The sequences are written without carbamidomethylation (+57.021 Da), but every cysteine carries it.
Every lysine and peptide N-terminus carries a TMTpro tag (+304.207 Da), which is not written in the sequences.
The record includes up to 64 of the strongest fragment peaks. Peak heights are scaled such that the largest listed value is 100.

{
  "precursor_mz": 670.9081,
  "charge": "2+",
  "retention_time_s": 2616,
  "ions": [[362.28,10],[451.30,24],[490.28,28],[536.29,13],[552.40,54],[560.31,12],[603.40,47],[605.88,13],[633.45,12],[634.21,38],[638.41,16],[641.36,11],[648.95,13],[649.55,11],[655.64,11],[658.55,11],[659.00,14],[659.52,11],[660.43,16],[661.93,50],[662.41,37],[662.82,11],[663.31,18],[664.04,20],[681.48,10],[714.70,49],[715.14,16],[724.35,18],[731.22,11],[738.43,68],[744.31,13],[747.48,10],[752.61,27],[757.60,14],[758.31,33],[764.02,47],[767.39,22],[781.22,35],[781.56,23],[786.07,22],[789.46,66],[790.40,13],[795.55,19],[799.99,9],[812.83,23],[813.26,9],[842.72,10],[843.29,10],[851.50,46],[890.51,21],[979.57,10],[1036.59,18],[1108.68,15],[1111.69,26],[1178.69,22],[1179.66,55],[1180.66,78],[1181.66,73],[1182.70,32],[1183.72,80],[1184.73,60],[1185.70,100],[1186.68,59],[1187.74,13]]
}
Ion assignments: 451.30 -> y1, 552.40 -> y2, 681.48 -> y3, 738.43 -> y4, 851.50 -> y5, 979.57 -> y6, 362.28 -> b1, 490.28 -> b2, 603.40 -> b3, 660.43 -> b4, 789.46 -> b5, 890.51 -> b6, 661.93 -> prec-H2O^2, 790.40 -> b5 13C
Peptide candidates:
  GQLGETK (prob. 99%)
Chemical formula: C46[13C]14H103N11[15N]4O18
Theoretical neutral mass: 1339.7957 Da
Error: +4.5 ppm
Share of listed intensity explained: 26%
Cleavages seen: 6 of 6
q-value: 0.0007
Observed mass: 1339.802 Da
Order taken from the database: none

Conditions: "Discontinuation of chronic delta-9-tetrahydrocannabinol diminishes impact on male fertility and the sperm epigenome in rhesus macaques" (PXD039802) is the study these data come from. The biological material was derived from Macaca mulatta. The sample: run type: fraction series; material: seminal fluid; mixed conditions: pre-THC, moderate THC, heavy THC and post-discontinuation samples plus pooled reference. Cleavage enzyme: trypsin. Instrument of acquisition: Orbitrap Fusion. Fragment masses are of low resolution, good to about 0.5 m/z.